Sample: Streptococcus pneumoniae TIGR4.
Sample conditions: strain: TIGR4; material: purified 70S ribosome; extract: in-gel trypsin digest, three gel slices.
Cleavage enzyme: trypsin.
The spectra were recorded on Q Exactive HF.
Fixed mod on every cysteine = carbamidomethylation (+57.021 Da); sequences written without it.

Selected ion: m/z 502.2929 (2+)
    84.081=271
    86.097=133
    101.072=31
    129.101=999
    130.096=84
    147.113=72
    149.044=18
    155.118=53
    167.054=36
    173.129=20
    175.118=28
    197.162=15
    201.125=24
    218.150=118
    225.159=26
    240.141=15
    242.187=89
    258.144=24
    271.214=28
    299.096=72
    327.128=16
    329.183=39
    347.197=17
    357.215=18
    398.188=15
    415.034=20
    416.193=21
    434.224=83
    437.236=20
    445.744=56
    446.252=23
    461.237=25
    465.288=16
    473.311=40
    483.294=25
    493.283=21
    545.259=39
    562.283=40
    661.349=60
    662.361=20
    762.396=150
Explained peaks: 147.11 y1 +K | 218.15 y2 +A | 347.20 y3 +E | 434.22 y4 +S | 562.28 y5 +Q | 661.35 y6 +V | 762.40 y7 +T | 445.74 y8^2 +K | 242.19 b2 +IK | 129.10 y1-18 | 201.13 y2-17 | 329.18 y3-18 | 545.26 y5-17 | 437.24 y8-17^2 | 225.16 b2-17 | 493.28 p-18^2 | 84.08 Imm-K-17 | 86.10 Imm-L/I | 101.07 Imm-Q
Matches:
- IKTVQSEAK 0.99
Calculated mass: 1002.5710 Da
Share of listed intensity explained: 78%
Protein match: Large ribosomal subunit protein uL29 (rpmC, P0A483)
Position in protein: 60-68
Protein's organism: Streptococcus pneumoniae
Neutral mass: 1002.571 Da